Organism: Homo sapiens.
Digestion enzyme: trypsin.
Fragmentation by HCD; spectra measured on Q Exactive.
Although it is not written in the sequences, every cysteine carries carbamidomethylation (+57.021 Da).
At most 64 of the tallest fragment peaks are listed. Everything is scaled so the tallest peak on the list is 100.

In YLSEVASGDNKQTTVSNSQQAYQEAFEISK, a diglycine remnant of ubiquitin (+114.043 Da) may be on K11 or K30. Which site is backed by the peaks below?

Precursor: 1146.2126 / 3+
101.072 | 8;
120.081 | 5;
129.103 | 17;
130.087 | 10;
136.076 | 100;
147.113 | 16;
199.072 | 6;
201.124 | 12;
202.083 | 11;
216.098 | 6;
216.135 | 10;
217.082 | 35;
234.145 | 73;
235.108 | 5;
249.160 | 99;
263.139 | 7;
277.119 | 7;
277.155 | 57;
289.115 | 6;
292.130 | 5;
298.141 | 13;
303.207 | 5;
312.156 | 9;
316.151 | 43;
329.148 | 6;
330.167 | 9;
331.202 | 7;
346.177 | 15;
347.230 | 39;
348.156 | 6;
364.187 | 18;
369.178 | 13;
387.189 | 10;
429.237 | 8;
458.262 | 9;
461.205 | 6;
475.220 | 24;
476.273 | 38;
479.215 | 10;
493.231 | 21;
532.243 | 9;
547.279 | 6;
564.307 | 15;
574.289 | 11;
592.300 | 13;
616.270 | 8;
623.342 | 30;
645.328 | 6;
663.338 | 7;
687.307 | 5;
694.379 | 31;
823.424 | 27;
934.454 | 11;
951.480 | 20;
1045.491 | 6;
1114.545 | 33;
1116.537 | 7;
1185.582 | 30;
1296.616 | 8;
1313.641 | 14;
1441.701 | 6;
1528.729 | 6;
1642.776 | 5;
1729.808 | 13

Localization to K11 is in line with y2+ at 234.145, y3+ at 347.230 and y4+ at 476.273; localization to K30 is not. The location is K11: YLSEVASGDNK(gg)QTTVSNSQQAYQEAFEISK.

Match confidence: very high
Peak labels: 136.076 [immonium Y], 249.160 [a2+], 234.145 [y2+], 277.155 [b2+], 316.151 [int SEV], 347.230 [y3+], 476.273 [y4+], 217.082 [int SE], 1114.545 [y9+], 694.379 [y6+], 623.342 [y5+], 1185.582 [y10+], 823.424 [y7+], 475.220 [b4-H2O+], 493.231 [b4+], 951.480 [y8+], 364.187 [b3+], 129.103 [y1-H2O+], 147.113 [y1+], 564.307 [a5+], 346.177 [b3-H2O+], 1313.641 [y11+], 298.141 [int SEV-H2O], 1729.808 [y15+], 592.300 [b5+], 201.124 [int LS], 934.454 [y8-NH3+], 574.289 [b5-H2O+], 202.083 [int SN], 387.189 [int SEVA], 130.087 [y1-NH3+], 216.135 [y2-H2O+], 312.156 [int LSE-H2O], 458.262 [y4-H2O+], 330.167 [int LSE], 101.072 [immonium Q], 1296.616 [y11-NH3+], 429.237 [int LSEV], 663.338 [b6+], 277.119 [int FE], 645.328 [b6-H2O+], 199.072 [int SE-H2O], 289.115 [int SNS], 216.098 [int SQ], 1441.701 [y12+], 1528.729 [y13+], 348.156 [int EAF], 329.148 [int QEA], 1642.776 [y14+], 120.081 [immonium F], 235.108 [int AY], 292.130 [int YQ]